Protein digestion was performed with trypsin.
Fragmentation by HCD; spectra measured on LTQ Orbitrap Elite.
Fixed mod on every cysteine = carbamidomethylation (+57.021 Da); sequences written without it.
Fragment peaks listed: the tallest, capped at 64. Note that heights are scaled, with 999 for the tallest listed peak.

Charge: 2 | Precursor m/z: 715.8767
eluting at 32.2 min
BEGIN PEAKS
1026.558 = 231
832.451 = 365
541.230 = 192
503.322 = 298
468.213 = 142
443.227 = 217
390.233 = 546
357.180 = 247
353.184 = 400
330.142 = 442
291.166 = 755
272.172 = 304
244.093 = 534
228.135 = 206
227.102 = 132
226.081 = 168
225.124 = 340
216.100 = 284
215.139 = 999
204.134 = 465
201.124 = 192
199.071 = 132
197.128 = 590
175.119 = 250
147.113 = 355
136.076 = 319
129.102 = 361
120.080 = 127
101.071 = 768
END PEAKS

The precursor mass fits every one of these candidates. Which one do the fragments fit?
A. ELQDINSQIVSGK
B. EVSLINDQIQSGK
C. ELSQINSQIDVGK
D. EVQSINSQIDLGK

Answer: A
Compare the matched b and y ions: 6 for A, 3 for B, 2 for C and 3 for D.

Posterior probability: 99%
Identified fragments:
* 215.139 = a2
* 101.071 = immonium Q
* 291.166 = y3
* 390.233 = y4
* 244.093 = internal QD
* 204.134 = y2
* 330.142 = internal NSQ
* 353.184 = b3-H2O
* 832.451 = y8
* 129.102 = y1-H2O
* 147.113 = y1
* 225.124 = b2-H2O
* 503.322 = y5
* 216.100 = internal SQ
* 443.227 = internal INSQ
* 228.135 = internal IN
* 468.213 = b4-H2O